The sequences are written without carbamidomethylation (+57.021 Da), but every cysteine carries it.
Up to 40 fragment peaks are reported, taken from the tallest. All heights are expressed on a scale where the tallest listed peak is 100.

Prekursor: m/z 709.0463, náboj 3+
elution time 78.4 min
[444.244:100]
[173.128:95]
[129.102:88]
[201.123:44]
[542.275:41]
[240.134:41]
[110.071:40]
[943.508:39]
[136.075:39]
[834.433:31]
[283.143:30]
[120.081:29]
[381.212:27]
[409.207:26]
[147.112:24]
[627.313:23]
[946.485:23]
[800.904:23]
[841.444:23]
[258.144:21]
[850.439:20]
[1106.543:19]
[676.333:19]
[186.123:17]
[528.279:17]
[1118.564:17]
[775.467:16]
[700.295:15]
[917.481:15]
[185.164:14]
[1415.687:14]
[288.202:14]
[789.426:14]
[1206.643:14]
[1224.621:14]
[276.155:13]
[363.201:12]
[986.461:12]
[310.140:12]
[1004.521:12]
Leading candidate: SIEKPIYN(deam)HVTGLLDPAEK
Probability correct: 85%
Modifications: deamidation on N8
Elemental formula: C96H153N23O31
Explained intensity: 56%
Backbone bonds with an ion: 8 of 18
Organism: Marchantia polymorpha
Neutral mass: 2124.117 Da
Residues whose order the peaks leave open: S1-I2, E3-K4, P5-N8, T11-D15, P16-A17
Peak annotations:
[444.244:100] "y4"
[173.128:95] "a2"
[129.102:88] "y1-H2O"
[201.123:44] "b2"
[542.275:41] "b9^2"
[240.134:41] "unassigned"
[110.071:40] "imm. H"
[943.508:39] "y9"
[136.075:39] "imm. Y"
[834.433:31] "y15^2"
[283.143:30] "unassigned"
[120.081:29] "unassigned"
[381.212:27] "unassigned"
[409.207:26] "unassigned"
[147.112:24] "y1"
[627.313:23] "unassigned"
[946.485:23] "b8"
[800.904:23] "unassigned"
[841.444:23] "b15^2"
[258.144:21] "y2-H2O"
[850.439:20] "unassigned"
[1106.543:19] "unassigned"
[676.333:19] "unassigned"
[186.123:17] "unassigned"
[528.279:17] "unassigned"
[1118.564:17] "unassigned"
[775.467:16] "unassigned"
[700.295:15] "unassigned"
[917.481:15] "unassigned"
[185.164:14] "unassigned"
[1415.687:14] "unassigned"
[288.202:14] "unassigned"
[789.426:14] "unassigned"
[1206.643:14] "unassigned"
[1224.621:14] "unassigned"
[276.155:13] "y2"
[363.201:12] "unassigned"
[986.461:12] "unassigned"
[310.140:12] "unassigned"
[1004.521:12] "unassigned"

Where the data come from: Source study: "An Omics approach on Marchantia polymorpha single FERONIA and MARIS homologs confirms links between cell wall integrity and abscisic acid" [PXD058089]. The sample comes from Marchantia polymorpha. Sample conditions: run type: fraction series; material: thallus with rhizoids; pooled conditions: Tak-1, Tak-2, Mpfer-1, Mpmri-1; extract: strong cation exchange fractionation; fraction: SCX fraction 8. The proteins were cleaved with trypsin. Mass spectrometer Q Exactive Plus, fragmentation HCD.